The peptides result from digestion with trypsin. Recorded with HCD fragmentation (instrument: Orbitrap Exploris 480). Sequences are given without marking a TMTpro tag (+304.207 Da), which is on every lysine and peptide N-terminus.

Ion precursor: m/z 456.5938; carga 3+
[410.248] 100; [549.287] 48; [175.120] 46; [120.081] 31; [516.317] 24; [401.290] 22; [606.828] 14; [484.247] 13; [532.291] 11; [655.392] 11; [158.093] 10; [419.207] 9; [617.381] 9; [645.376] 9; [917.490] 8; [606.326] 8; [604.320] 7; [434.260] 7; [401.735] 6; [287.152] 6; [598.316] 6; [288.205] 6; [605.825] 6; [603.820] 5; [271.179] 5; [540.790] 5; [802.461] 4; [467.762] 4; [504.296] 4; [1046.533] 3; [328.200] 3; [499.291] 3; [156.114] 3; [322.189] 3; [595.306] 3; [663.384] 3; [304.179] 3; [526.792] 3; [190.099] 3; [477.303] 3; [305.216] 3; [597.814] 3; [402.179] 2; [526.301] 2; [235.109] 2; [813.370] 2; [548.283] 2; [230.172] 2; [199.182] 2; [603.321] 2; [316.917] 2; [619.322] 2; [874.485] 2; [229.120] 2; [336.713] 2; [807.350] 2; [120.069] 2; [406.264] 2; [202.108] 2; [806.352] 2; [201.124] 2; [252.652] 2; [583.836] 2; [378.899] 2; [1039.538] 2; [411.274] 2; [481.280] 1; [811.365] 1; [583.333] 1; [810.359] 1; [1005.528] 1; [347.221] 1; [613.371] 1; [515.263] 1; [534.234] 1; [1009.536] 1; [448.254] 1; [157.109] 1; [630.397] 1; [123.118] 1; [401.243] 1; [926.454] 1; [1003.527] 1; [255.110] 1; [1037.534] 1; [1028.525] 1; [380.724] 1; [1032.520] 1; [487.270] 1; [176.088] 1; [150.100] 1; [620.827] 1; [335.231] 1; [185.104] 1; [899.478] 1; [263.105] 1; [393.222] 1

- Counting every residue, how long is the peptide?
  8 residues in total.

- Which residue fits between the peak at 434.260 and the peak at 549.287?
  Here the gap is 115.027, a match for aspartate (D) with its residue mass of 115.027.

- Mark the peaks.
  120.081 immonium F | 157.109 y1-H2O | 158.093 y1-NH3 | 175.120 y1 | 201.124 internal DL-CO | 229.120 internal DL | 235.109 internal DF-CO | 263.105 internal DF | 271.179 y2-NH3 | 288.205 y2 | 304.179 internal FR | 305.216 tag ion | 328.200 y5-NH3^2+ | 336.713 y5^2+ | 401.243 y6-H2O^2+ | 401.290 y3 | 401.735 y6-NH3^2+ | 406.264 a1 | 410.248 y6^2+ | 419.207 internal DFR | 434.260 b1 | 467.762 y7^2+ | 484.247 b5^2+ | 499.291 y4-NH3 | 516.317 y4 | 532.291 internal FRDL | 534.234 internal DFRD | 540.790 b6^2+ | 549.287 b2 | 655.392 y5-NH3 | 802.461 y6-NH3 | 917.490 y7-NH3

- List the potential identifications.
  EDFRDLIR [99%]

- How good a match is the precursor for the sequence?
  The theoretical m/z is 456.5916, which gives an error of +4.8 ppm.

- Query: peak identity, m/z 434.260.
  At m/z 434.260: b1, corresponding to the first residue (E), charge 1+.

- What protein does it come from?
  NEDD8-activating enzyme E1 regulatory subunit (Nae1, Q8VBW6), residues 241 to 248.

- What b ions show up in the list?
  b1, b2, b5 and b6.